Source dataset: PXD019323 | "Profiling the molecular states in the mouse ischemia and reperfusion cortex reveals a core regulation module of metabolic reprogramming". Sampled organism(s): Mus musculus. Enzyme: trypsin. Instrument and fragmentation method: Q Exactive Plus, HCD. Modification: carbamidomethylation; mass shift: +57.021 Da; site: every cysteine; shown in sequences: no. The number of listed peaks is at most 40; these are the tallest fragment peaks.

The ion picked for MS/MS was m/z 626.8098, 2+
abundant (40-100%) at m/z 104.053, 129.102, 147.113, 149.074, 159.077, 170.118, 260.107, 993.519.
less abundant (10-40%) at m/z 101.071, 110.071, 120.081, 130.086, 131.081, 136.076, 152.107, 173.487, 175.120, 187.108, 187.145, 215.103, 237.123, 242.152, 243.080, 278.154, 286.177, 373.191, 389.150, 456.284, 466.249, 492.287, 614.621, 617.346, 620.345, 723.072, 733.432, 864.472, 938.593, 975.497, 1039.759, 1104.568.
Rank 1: MQEMLQK(hib)MK (very likely)
Elemental formula: C52H93N13O16S3
Explained intensity: 53%
Bond coverage: 7 of 8
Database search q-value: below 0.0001
Protein match: Septin-5 (Septin5, Q9Z2Q6)
Position in protein: 355-363
Taxon: Mus musculus
Fragment assignments:
  147.113 y1
  278.154 y2
  492.287 y3
  620.345 y4
  733.432 y5
  864.472 y6
  993.519 y7
  260.107 b2
  389.150 b3
  129.102 y1-H2O
  130.086 y1-NH3
  975.497 y7-H2O
  243.080 b2-NH3
  242.152 int LQ
  373.191 int MLQ
  456.284 int LQK(hib)
  101.071 immonium Q
  104.053 immonium M